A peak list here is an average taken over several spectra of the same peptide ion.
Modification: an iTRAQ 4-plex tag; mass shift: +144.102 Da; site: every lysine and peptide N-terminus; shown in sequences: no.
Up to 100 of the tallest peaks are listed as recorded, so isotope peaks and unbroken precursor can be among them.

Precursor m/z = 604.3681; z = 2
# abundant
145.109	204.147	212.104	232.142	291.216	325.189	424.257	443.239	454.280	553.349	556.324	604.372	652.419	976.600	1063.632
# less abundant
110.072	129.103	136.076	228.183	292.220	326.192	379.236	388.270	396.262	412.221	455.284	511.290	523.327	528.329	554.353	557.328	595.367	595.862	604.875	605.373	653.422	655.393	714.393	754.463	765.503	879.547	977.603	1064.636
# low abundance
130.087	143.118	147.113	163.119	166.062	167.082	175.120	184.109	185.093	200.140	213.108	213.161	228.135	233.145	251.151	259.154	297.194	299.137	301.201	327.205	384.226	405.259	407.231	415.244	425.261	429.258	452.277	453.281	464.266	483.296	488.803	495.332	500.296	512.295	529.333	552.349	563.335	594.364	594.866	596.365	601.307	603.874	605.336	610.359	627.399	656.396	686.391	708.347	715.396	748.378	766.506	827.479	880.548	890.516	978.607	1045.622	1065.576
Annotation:
- y1 +K, 291.216
- y2 +Y, 454.280
- y3 +V, 553.349
- y4 +V, 652.419
- y5 +L, 765.503
- y6 +N, 879.547
- y7 +P, 976.600
- y7++, 488.803
- b1 +S, 232.142
- b3 +PN, 443.239
- b4 +L, 556.324
- b5 +V, 655.393
- b6 +V, 754.463
- a1, 204.147
- a2, 301.201
- a3, 415.244
- a4, 528.329
- a5, 627.399
- precursor-H2O++, 595.367
- precursor-NH3++, 595.862
- precursor++, 604.372
- internal PN-CO, 184.109
- internal NL-CO, 200.140
- internal PN, 212.104
- internal LV, 213.161
- internal NL, 228.135
- internal PNL, 325.189
- internal NLV, 327.205
- internal PNLV, 424.257
- internal PNLVV, 523.327
- internal PNLVVY, 686.391
- Y immonium, 136.076
- intact tag, 145.109
- internal PN M+1, 213.108
- b1 M+1, 233.145
- y1 M+1, 292.220
- internal PNL M+1, 326.192
- internal PNLV M+1, 425.261
- y2 M+1, 455.284
- a4 M+1, 529.333
- y3 M+1, 554.353
- b4 M+1, 557.328
- precursor-NH3++ M+1, 596.365
- precursor++ M+1, 604.875
- precursor++ M+2, 605.373
- y4 M+1, 653.422
- b5 M+1, 656.396
- y5 M+1, 766.506
- y6 M+1, 880.548
- y7 M+1, 977.603
- y7 M+2, 978.607
Top candidate: SPNLVVYK (confident, 99%)
PTMs: only the fixed ones; Chemical formula: C51[13C]6H94N12[15N]2O14; Monoisotopic mass: 1206.7216 Da; Backbone bonds with an ion: 7 of 7

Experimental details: The sample analysed here came from Plasmodium falciparum. Fragment ions were generated by HCD.